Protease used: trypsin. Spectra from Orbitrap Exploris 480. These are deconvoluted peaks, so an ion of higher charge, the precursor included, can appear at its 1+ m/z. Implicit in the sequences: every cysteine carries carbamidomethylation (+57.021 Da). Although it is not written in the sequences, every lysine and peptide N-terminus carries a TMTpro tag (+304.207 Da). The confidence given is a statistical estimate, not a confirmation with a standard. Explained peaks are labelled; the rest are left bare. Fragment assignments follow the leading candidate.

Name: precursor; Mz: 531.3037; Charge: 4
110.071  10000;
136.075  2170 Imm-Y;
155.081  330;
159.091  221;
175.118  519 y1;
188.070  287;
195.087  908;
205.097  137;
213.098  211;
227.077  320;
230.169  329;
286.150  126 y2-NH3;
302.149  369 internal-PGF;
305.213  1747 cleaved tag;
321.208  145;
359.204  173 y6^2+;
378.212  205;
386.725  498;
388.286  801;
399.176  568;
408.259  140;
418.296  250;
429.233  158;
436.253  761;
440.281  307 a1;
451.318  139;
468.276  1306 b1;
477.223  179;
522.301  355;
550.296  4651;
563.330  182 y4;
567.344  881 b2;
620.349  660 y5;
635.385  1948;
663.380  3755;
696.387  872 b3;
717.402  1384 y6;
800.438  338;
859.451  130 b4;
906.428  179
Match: YVEYNKPGFLQR (near certain)
Mods: only the fixed ones
Molecular formula: C87[13C]14H154N20[15N]4O25
Calculated monoisotopic mass: 2121.1868 Da
Explained intensity: 28%
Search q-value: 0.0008
Residues whose order the peaks leave open: N5-K6, F9-Q11